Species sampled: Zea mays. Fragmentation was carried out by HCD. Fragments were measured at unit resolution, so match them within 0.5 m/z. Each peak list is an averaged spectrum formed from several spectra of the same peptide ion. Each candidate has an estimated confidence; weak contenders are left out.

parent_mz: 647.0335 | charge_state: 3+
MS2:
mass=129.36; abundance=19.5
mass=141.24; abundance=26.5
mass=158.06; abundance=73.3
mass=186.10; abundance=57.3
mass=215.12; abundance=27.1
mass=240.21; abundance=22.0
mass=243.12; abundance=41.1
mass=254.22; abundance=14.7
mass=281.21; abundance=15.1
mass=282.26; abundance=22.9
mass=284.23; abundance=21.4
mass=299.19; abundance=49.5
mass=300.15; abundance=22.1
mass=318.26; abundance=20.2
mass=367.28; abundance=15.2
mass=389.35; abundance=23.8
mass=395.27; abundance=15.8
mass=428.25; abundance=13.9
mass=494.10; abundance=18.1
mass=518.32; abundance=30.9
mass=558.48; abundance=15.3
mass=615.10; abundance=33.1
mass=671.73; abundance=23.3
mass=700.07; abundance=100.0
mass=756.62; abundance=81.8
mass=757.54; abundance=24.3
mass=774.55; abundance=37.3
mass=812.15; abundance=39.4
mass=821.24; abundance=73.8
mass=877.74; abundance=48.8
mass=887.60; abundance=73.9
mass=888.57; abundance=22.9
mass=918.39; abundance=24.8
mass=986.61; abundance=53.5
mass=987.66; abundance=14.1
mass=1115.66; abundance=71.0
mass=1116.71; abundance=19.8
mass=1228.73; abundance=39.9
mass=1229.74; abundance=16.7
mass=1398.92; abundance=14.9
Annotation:
ion	m/z
y4	318.26
y5 +A	389.35
y6 +E	518.32
y8 +QK	774.55
y9 +L	887.60
y10 +V	986.61
y10(2+)	494.10
y11 +E	1115.66
y11(2+)	558.48
y12 +L	1228.73
y12(2+)	615.10
y13(2+) +L	671.73
y14 +G	1398.92
y14(2+)	700.07
y15(2+) +L	756.62
y16(2+) +E	821.24
y17(2+) +I	877.74
b2 +NA	186.10
b3 +I	299.19
b4 +E	428.25
y3-H2O	243.12
b3-H2O	281.21
b3-NH3	282.26
a2	158.06
y9 13C	888.57
y10 13C	987.66
y11 13C	1116.71
y12 13C	1229.74
Proposed sequence: NAIELGLLEVLQKEAGGGK (0.99)
PTMs: none; Cleavages seen: 13 of 18; Source protein: Caffeic acid 3-O-methyltransferase (COMT, Q06509); Residues: 35-53; Organism: Zea mays; Residues whose order the peaks leave open: N1-A2, Q12-K13, G16-K19